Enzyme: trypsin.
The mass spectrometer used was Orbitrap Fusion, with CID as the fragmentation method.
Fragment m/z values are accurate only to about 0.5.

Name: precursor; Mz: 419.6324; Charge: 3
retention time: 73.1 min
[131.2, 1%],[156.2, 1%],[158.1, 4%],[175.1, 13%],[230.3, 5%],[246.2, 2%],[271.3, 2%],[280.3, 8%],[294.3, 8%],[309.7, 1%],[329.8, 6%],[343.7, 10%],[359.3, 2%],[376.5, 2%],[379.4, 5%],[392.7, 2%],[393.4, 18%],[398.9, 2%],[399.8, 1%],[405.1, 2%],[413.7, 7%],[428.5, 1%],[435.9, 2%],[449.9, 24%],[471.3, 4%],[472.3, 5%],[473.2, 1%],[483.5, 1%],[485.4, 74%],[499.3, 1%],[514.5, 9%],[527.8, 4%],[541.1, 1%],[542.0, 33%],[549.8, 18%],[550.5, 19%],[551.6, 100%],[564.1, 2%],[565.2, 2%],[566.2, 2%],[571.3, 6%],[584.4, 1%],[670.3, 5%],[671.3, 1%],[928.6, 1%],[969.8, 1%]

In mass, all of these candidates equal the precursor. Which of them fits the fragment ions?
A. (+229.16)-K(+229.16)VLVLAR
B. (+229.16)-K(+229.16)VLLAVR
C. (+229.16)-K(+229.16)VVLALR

The answer is C.

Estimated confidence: confident
Ions assigned:
y1-NH3+ 158.1
y1+ 175.1
b1++ 294.3
b2++ 343.7
b3++ 393.4
precursor-H2O+++ 413.7
b4++ 449.9
y4+ 472.3
y4+ iso1 473.2
b5++ 485.4
b6++ 542.0
y5+ 571.3
y6+ 670.3
y6+ iso1 671.3